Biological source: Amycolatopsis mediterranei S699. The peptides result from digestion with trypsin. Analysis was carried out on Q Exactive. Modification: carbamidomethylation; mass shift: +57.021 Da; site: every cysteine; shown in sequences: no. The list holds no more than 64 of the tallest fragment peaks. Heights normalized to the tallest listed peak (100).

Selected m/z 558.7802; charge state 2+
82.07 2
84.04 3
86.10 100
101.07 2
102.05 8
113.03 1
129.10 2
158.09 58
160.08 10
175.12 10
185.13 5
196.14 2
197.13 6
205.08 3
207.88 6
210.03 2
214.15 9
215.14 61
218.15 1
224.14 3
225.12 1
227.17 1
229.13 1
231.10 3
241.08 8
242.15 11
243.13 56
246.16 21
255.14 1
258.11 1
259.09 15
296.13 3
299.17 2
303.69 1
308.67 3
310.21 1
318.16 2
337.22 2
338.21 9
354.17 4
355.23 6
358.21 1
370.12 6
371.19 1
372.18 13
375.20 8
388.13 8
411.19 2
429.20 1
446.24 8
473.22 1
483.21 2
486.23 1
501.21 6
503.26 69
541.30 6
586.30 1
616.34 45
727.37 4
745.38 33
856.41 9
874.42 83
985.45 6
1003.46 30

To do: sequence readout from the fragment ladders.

The precursor is at m/z 558.7802, its charge is 2+, and its neutral mass is 1115.546 Da.

Take water plus a proton (19.018) as the start and read the y series from the C-terminus:
y1 175.12: +156.10 = R
y2 246.16: +71.04 = A
y3 375.20: +129.04 = E
y4 446.24: +71.04 = A
y5 503.26: +57.02 = G
y6 616.34: +113.08 = L/I
y7 745.38: +129.04 = E
y8 874.42: +129.04 = E
y9 1003.46: +129.04 = E
Between the last y ion and the whole peptide (MH+): 113.09 = L/I

b-ion series, N-terminus onward, starting at 1.007 (a proton):
b2 243.13: +242.12 = maybe E + L/I, or K + N; order not shown
b3 372.18: +129.05 = E

Answer: the peptide is IEEELGAEAR, with calculated mass 1115.546 Da. These steps cannot tell L from I.

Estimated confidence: confident
Assignments: Imm-E-H2O 84.04, Imm-L/I 86.10, Imm-E 102.05, y1 175.12, a2 215.14, b2-H2O 225.12, y2-NH3 229.13, internal EE-CO 231.10, internal EE-H2O 241.08, internal LGA 242.15, b2 243.13, y2 246.16, internal GAE 258.11, internal EE 259.09, y6++ 308.67, b3-H2O 354.17, internal EEE-H2O 370.12, internal ELGA 371.19, b3 372.18, y3 375.20, internal EEE 388.13, y4 446.24, b4-H2O 483.21, y5-NH3 486.23, y5 503.26, y6 616.34, y7-H2O 727.37, y7 745.38, y8-H2O 856.41, y8 874.42, y9-H2O 985.45, y9 1003.46